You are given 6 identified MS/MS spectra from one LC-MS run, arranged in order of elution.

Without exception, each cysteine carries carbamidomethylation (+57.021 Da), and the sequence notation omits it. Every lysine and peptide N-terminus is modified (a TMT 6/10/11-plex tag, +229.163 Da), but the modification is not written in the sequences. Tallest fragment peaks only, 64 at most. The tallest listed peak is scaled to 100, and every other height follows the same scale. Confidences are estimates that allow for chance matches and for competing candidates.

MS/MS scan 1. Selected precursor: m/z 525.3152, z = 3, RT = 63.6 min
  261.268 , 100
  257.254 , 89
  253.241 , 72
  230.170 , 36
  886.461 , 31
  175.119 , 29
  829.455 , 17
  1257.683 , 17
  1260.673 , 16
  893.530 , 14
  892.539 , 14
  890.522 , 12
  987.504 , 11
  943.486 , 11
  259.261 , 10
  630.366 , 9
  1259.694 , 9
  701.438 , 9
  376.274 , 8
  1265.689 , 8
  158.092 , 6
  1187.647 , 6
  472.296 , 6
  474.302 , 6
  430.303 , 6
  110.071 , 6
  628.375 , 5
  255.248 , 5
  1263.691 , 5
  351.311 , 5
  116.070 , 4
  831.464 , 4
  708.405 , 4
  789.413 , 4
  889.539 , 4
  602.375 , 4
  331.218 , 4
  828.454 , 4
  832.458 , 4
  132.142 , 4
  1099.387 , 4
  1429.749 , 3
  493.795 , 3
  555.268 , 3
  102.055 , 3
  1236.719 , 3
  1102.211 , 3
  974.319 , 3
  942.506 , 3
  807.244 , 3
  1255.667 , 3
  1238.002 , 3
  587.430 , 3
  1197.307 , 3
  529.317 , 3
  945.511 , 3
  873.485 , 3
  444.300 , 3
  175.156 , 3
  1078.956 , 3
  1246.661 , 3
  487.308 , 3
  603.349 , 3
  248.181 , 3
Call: KTPGEESLVR [90%]
Fragment annotation: Imm-E (102.055), y1-NH3 (158.092), y1 (175.119), whole tag (230.170), y4 (474.302), b1 (587.430), y5 (603.349), y7 (789.413), y8 (886.461), y9 (987.504), b7 (1187.647)

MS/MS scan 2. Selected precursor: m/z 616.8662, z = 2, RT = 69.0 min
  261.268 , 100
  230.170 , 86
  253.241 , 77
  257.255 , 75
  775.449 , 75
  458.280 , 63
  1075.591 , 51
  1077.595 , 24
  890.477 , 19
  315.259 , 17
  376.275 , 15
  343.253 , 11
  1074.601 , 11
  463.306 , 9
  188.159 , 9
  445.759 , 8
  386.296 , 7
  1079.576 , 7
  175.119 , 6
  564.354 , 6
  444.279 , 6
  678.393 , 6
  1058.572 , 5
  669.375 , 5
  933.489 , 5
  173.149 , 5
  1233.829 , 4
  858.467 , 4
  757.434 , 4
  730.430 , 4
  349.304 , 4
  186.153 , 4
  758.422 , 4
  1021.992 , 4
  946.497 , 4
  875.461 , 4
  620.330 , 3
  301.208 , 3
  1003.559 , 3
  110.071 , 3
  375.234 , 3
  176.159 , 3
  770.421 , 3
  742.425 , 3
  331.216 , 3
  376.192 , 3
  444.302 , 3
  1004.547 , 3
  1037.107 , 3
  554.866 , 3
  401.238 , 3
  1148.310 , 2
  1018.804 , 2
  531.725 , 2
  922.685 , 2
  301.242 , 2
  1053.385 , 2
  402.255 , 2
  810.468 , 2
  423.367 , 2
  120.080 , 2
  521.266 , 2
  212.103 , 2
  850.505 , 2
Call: IDPNTSK [99%]
Fragment annotation: whole tag (230.170), a1 (315.259), b1 (343.253), y1 (376.275), b2 (458.280), y2 (463.306), y3 (564.354), b4 (669.375), y4 (678.393), a5 (742.425), y5-H2O (757.434), y5-NH3 (758.422), b5 (770.421), y5 (775.449), y6 (890.477)

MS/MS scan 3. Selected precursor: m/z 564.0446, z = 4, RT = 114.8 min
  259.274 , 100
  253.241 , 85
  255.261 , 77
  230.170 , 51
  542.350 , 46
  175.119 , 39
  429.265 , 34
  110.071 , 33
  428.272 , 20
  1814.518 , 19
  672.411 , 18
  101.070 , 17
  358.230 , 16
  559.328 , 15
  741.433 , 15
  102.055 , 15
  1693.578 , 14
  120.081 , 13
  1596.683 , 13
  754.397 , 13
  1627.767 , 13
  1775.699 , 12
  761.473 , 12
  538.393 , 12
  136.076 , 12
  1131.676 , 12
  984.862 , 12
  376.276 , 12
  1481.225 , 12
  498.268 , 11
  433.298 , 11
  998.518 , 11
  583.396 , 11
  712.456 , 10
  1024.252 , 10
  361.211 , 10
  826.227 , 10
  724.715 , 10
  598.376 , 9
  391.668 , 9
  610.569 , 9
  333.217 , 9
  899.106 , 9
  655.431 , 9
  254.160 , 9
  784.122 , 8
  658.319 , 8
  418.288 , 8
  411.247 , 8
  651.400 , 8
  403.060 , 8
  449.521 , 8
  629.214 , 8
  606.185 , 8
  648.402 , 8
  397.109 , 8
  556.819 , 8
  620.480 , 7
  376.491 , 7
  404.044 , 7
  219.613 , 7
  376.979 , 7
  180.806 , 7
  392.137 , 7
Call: QALLGGGDAQDPFPNDPRR [99%]
Fragment annotation: Imm-Q (101.070), Imm-F (120.081), y1 (175.119), whole tag (230.170), b1 (358.230), y3-NH3 (411.247), y3 (428.272), b2 (429.265), b3 (542.350), b4 (655.431), b5 (712.456), y6 (754.397), y8 (998.518)

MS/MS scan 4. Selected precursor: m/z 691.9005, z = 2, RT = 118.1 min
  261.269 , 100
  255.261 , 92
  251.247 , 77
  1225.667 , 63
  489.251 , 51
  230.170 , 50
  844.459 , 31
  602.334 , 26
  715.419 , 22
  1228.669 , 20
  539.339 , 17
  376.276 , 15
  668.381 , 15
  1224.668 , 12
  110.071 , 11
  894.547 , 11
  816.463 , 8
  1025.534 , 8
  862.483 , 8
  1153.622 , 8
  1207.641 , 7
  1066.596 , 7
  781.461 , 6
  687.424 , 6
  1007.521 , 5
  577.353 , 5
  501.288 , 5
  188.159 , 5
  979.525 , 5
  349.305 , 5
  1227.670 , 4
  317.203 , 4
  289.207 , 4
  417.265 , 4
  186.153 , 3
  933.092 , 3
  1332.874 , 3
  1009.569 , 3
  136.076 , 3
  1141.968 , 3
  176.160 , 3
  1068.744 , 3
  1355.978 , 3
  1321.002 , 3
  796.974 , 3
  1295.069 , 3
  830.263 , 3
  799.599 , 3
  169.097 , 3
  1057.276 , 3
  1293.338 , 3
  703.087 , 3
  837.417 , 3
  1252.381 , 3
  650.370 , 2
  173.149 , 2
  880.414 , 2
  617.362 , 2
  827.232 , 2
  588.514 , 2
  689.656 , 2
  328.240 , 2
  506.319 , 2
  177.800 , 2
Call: SGDLLEYK [99%]
Fragment annotation: Imm-Y (136.076), whole tag (230.170), a1 (289.207), b1 (317.203), y1 (376.276), b3 (489.251), y2 (539.339), b4 (602.334), y3-H2O (650.370), y3 (668.381), a5 (687.424), b5 (715.419), y4 (781.461), a6 (816.463), b6 (844.459), y5 (894.547), a7 (979.525), b7 (1007.521), y6 (1009.569), y7 (1066.596)

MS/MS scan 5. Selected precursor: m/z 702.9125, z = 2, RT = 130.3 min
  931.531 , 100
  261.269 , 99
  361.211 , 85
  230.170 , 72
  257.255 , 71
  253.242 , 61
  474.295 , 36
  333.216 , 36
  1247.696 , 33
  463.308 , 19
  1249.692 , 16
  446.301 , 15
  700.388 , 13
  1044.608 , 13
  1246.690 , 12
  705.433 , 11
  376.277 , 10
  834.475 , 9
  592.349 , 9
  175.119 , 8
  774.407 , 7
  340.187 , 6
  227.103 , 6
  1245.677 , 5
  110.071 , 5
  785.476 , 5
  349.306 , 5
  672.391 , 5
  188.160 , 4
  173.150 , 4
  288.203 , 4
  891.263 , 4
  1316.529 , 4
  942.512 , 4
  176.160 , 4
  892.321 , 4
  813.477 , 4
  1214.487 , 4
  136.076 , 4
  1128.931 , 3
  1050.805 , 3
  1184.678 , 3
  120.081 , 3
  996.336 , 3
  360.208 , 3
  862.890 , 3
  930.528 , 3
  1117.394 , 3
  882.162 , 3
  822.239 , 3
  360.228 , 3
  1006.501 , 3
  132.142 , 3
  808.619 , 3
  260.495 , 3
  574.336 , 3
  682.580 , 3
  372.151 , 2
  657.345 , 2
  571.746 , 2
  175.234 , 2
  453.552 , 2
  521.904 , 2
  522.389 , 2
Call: MIPELESK [99%]
Fragment annotation: int. PE (227.103), whole tag (230.170), a1 (333.216), int. IPE (340.187), b1 (361.211), y1 (376.277), a2 (446.301), y2 (463.308), b2 (474.295), y3-H2O (574.336), y3 (592.349), a4 (672.391), b4 (700.388), y4 (705.433), a5 (785.476), b5 (813.477), y5 (834.475), y6 (931.531), b6 (942.512), y7 (1044.608)

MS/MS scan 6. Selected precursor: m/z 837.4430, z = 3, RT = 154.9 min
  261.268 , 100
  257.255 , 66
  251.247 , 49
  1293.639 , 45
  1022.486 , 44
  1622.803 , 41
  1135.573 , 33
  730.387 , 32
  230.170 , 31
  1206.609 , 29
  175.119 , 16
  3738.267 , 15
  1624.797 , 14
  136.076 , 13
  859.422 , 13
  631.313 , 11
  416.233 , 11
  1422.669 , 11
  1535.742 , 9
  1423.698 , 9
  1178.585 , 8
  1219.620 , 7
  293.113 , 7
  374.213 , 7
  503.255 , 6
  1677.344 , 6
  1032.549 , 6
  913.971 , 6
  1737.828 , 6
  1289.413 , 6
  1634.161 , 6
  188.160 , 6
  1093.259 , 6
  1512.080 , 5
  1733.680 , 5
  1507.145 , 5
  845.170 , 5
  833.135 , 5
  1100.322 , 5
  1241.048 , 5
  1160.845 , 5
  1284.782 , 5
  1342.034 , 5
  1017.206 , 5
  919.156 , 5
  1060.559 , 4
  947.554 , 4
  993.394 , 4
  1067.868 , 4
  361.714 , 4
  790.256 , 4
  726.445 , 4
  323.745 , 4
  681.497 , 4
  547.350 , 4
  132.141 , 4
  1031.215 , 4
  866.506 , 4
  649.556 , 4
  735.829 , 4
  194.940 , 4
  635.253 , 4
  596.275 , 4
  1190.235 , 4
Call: ADKDSLESALYEVQEQAR [99%]
Fragment annotation: Imm-Y (136.076), y1 (175.119), whole tag (230.170), int. YE (293.113), y3 (374.213), b2 (416.233), y4 (503.255), y5 (631.313), y6 (730.387), y7 (859.422), y8 (1022.486), y9 (1135.573), y10 (1206.609), y11 (1293.639), y12 (1422.669), y14 (1622.803), y15 (1737.828)

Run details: Taxonomy: Mytilus galloprovincialis. Sample conditions: run type: fraction series; material: gills; mixed conditions: control, solvent control (acetone) and TDCPP 10 µg/L at 7 and 28 days; extract: high pH reversed-phase peptide fraction; fraction: fraction 4. Enzyme: trypsin. Instrument: LTQ Orbitrap Elite.